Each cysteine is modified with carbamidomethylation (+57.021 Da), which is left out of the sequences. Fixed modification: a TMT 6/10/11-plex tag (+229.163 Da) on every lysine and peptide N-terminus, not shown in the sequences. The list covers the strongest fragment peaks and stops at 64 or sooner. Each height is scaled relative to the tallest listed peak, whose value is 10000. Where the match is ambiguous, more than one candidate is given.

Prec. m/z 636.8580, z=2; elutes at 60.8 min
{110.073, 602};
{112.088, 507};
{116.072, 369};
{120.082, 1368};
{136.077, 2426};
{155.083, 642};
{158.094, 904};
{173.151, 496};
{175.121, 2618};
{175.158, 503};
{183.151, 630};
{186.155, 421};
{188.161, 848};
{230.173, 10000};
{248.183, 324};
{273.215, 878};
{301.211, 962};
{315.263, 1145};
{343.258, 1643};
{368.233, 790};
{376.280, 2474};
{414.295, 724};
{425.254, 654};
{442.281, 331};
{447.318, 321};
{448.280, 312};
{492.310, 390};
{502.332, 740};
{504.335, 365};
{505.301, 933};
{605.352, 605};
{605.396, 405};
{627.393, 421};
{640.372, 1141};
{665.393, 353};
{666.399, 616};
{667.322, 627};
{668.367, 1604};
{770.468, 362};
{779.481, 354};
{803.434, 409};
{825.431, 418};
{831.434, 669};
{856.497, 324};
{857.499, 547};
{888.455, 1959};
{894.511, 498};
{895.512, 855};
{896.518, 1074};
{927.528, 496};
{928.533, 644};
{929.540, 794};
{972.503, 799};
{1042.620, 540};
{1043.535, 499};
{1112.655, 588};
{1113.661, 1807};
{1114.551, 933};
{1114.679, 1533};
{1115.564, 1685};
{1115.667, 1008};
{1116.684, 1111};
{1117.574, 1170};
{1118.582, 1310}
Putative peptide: AFGYYGPLR
Probability: 99%
Formula: C59[13C]4H90N13[15N]O14; Calculated mass: 1271.6865 Da; Backbone bonds with an ion: 7 of 8; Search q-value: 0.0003; From protein: Serine/arginine-rich splicing factor 3 (Srsf3, P84104); Measured neutral mass: 1271.701 Da
Identified fragments:
175.12  y1
442.28  y4
605.35  y5
825.43  y7
972.50  y8
301.21  b1
448.28  b2
505.30  b3
668.37  b4
831.43  b5
888.46  b6
158.09  y1-NH3
368.23  y3-NH3
425.25  y4-NH3
273.22  a1
640.37  a4
803.43  a5
112.09  imm R-NH3
120.08  imm F
136.08  imm Y
230.17  intact tag

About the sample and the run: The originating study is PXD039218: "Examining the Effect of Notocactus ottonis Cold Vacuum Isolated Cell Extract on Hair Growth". Skin proteins extracted, FASP trypsin digestion, TMT 10-plex labelling, basic pH reversed-phase stage-tip fractionation into 12 fractions, LC-MS/MS on Q Exactive. Experimental condition: organism: Mus musculus; material: skin; treatment: vehicle (propylene glycol, ethanol, water); time: 1 week; fraction: 4. The digest was prepared with trypsin. Instrument: Q Exactive, HCD.